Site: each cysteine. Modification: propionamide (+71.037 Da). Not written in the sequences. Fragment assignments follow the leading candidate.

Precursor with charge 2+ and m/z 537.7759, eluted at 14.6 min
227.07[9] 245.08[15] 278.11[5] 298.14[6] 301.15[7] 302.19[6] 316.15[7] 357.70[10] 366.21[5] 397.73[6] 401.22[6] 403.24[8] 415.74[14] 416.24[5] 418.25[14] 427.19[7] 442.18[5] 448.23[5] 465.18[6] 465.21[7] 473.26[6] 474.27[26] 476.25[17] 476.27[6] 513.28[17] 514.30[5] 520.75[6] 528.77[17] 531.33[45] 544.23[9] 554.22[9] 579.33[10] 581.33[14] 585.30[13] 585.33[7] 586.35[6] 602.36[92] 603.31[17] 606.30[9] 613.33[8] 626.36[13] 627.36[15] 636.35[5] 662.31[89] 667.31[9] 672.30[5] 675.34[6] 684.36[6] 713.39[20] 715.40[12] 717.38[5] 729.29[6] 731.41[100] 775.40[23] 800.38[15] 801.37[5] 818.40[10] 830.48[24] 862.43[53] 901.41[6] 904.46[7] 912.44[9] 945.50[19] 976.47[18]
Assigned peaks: 418.25 -> y3, 531.33 -> y4, 602.36 -> y5, 731.41 -> y6, 366.21 -> y6++, 830.48 -> y7, 415.74 -> y7++, 945.50 -> y8, 473.26 -> y8++, 245.08 -> b2, 544.23 -> b5, 401.22 -> y3-NH3, 514.30 -> y4-NH3, 585.33 -> y5-NH3, 713.39 -> y6-H2O, 227.07 -> b2-H2O, 316.15 -> a3, 528.77 -> prec-H2O++
ID: EDVEALDRK
Assignment confidence: very high
Formula: C44H75N13O18
Monoisotopic mass: 1073.5353 Da
Precursor mass error: +1.8 ppm
Bonds covered: 6 of 8
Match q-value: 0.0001
Organism: Homo sapiens

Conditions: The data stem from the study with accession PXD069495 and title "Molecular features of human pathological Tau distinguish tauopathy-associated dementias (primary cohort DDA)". The biological material was derived from Homo sapiens. Sample conditions: material: cerebral cortex; clinical group: Alzheimer disease; extract: sarkosyl-insoluble fraction. Enzyme: trypsin. MS instrument: timsTOF Pro.